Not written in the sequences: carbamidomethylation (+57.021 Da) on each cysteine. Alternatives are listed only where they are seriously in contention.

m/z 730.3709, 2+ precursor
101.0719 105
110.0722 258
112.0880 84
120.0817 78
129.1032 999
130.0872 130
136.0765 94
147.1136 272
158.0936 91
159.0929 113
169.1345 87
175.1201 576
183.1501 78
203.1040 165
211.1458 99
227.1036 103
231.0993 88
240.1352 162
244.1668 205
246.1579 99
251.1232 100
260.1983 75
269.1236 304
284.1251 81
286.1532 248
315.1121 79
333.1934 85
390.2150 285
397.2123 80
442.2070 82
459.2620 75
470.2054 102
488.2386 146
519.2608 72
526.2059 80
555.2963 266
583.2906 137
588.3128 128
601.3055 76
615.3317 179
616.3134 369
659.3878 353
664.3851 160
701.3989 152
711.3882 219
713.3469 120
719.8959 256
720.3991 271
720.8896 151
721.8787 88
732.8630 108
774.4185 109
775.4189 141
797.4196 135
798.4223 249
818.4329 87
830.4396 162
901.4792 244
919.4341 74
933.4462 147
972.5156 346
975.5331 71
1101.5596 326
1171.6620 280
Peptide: TEKEAAEIVNEAR (confidence 90%)
Elemental formula: C60H102N18O24; Precursor error: -2.9 ppm; Backbone bonds with an ion: 9 of 12; Organism: Candida albicans; Observed mass: 1458.727 Da
Matched peaks:
101.0719 105 ?
110.0722 258 ?
112.0880 84 immonium R-NH3
120.0817 78 ?
129.1032 999 ?
130.0872 130 ?
136.0765 94 ?
147.1136 272 ?
158.0936 91 y1-NH3
159.0929 113 ?
169.1345 87 ?
175.1201 576 y1
183.1501 78 ?
203.1040 165 a2
211.1458 99 ?
227.1036 103 ?
231.0993 88 b2
240.1352 162 ?
244.1668 205 ?
246.1579 99 y2
251.1232 100 ?
260.1983 75 ?
269.1236 304 ?
284.1251 81 ?
286.1532 248 ?
315.1121 79 ?
333.1934 85 ?
390.2150 285 ?
397.2123 80 ?
442.2070 82 ?
459.2620 75 ?
470.2054 102 ?
488.2386 146 b4
519.2608 72 ?
526.2059 80 ?
555.2963 266 ?
583.2906 137 ?
588.3128 128 y5
601.3055 76 ?
615.3317 179 y11++
616.3134 369 ?
659.3878 353 ?
664.3851 160 ?
701.3989 152 y6
711.3882 219 ?
713.3469 120 ?
719.8959 256 ?
720.3991 271 ?
720.8896 151 ?
721.8787 88 ?
732.8630 108 ?
774.4185 109 ?
775.4189 141 ?
797.4196 135 ?
798.4223 249 ?
818.4329 87 ?
830.4396 162 y7
901.4792 244 y8
919.4341 74 ?
933.4462 147 ?
972.5156 346 y9
975.5331 71 ?
1101.5596 326 y10
1171.6620 280 ?

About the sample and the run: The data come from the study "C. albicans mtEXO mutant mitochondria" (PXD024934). Biological source: Candida albicans. Conditions of this sample: material: isolated mitochondria; extract: FASP trypsin digest. The peptides result from digestion with trypsin. Mass spectrometer LTQ Orbitrap Elite, fragmentation HCD.